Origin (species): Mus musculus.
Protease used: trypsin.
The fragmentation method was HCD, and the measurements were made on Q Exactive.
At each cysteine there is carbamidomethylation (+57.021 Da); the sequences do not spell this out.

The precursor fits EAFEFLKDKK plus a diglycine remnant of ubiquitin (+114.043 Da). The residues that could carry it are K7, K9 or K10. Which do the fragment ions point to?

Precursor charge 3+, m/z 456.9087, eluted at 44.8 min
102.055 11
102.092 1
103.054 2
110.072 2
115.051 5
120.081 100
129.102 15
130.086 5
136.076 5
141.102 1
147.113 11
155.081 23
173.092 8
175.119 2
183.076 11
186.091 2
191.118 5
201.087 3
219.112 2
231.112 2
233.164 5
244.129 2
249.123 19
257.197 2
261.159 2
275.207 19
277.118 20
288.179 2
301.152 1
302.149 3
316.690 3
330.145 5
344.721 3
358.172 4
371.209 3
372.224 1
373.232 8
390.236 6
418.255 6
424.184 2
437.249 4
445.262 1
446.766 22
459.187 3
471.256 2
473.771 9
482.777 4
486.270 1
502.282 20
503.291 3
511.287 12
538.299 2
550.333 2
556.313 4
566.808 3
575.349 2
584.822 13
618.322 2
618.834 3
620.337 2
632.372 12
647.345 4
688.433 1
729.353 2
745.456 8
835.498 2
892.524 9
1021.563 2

So it is K7: EAFEFLK(gg)DKK. Putting the modification on K7 matches y2 at 275.207 and y3 at 390.236; putting it on K9 does not. A modification at K7 accounts for y1 at 147.113, y2 at 275.207 and y3 at 390.236, whereas one at K10 does not.

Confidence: near certain
Fragment ions: a1 (102.06), imm. F (120.08), y1-18 (129.10), y1-17 (130.09), y1 (147.11), a2 (173.09), b2-18 (183.08), internal AF-28 (191.12), b2 (201.09), internal AF (219.11), internal FL-28 (233.16), internal DK (244.13), internal FE-28 (249.12), y2-18 (257.20), internal FL (261.16), y2 (275.21), internal FE (277.12), y4^2+ (316.69), b3-18 (330.15), internal K(gg)D (358.17), y3-18 (372.22), y5^2+ (373.23), y3 (390.24), internal FEF (424.18), y6^2+ (446.77), b4-18 (459.19), internal LK(gg)D (471.26), internal K(gg)DK (486.27), y7-18^2+ (502.28), y7^2+ (511.29), y8^2+ (584.82), internal FLK(gg)D (618.32), y9^2+ (620.34), y4 (632.37), y5 (745.46), y6 (892.52), y7 (1021.56)